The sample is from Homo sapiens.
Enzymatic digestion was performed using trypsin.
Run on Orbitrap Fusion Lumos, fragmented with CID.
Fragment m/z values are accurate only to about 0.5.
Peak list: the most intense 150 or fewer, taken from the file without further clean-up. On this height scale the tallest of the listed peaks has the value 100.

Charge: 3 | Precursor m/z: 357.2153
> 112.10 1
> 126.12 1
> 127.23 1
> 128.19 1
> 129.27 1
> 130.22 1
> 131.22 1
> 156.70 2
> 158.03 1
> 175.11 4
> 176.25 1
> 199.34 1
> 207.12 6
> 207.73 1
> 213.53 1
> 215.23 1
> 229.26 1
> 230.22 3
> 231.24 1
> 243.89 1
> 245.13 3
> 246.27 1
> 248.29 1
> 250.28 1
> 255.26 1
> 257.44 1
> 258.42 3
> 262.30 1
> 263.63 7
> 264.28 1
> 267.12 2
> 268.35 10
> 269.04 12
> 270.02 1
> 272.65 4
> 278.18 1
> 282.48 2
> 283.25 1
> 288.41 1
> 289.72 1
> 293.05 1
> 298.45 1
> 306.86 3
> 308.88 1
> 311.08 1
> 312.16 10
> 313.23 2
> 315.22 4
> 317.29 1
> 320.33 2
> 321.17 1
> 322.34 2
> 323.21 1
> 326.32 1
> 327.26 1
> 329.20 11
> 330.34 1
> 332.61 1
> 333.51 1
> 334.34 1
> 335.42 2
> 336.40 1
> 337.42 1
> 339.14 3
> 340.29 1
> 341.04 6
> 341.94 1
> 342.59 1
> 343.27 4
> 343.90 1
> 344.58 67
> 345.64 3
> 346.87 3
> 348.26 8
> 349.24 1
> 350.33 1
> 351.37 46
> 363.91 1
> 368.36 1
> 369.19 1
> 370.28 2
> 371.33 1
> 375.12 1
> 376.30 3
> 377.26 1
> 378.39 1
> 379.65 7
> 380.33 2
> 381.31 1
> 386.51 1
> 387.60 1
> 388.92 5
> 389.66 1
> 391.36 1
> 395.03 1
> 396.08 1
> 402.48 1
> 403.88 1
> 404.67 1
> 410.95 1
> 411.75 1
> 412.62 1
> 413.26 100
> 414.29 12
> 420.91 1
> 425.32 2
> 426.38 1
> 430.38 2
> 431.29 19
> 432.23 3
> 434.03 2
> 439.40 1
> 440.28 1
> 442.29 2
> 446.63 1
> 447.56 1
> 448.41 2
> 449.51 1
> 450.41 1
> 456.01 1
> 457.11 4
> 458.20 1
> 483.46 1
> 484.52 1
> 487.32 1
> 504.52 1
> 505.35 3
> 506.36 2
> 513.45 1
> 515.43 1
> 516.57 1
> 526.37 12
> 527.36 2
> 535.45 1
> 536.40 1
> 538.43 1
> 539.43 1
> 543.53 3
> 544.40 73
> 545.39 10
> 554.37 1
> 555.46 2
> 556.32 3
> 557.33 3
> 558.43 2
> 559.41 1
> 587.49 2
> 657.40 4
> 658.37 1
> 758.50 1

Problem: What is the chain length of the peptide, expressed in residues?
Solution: 7 amino acid residues.

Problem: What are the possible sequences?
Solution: [+229.1629]-SNLITHR
Conf.: confident

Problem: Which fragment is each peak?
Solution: y(1) (175.11) | y(2) (312.16) | y(2)²⁺ (156.70) | y(3) (413.26) | y(4) (526.37) | b(2) (431.29) | b(3) (544.40) | b(4) (657.40) | b(4)²⁺ (329.20) | b(6)²⁺ (448.41) | prec-H2O³⁺ (351.37) | b(2)+i (432.23) | y(4)+i (527.36) | b(3)+i (545.39) | b(4)+i (658.37)